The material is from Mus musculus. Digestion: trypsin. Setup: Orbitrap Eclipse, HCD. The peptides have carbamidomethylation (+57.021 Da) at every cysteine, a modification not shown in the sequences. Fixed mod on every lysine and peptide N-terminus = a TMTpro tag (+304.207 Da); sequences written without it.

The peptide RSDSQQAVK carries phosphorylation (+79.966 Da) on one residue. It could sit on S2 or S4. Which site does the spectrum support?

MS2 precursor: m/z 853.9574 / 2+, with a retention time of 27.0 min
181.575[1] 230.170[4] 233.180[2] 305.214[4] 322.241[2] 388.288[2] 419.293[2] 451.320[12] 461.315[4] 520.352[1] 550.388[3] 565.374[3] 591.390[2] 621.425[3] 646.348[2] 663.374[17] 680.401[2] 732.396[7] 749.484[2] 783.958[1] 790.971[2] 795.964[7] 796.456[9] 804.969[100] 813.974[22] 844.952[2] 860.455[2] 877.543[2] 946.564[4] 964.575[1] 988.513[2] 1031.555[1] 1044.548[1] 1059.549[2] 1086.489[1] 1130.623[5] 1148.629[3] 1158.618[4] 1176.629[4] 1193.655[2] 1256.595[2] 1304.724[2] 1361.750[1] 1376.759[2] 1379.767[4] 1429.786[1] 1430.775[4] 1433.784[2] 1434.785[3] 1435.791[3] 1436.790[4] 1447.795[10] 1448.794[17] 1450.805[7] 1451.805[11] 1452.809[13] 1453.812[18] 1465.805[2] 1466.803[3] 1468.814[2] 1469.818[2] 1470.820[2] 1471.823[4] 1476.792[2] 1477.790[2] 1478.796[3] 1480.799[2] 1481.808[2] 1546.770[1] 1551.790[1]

Placement on S4 fits b3 at 663.374 and y6 at 1044.548; placement on S2 does not. The answer is S4, corresponding to RSDS[+79.9663]QQAVK.

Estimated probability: 99%
Interpreted peaks:
p-H3PO4²⁺	804.97
b3	663.37
y1	451.32
b4-H3PO4	732.40
cleaved tag	305.21
b8-H3PO4	1158.62
b1	461.32
y6-H3PO4	946.56
y2	550.39
y3	621.43
y8-H3PO4	1148.63
b7-H3PO4	1059.55
b5-H3PO4	860.46
y5	877.54
b3-NH3	646.35
y4	749.48
b6-H3PO4	988.51
p-H2O²⁺	844.95
b8	1256.60
y6	1044.55
b6	1086.49
a2	520.35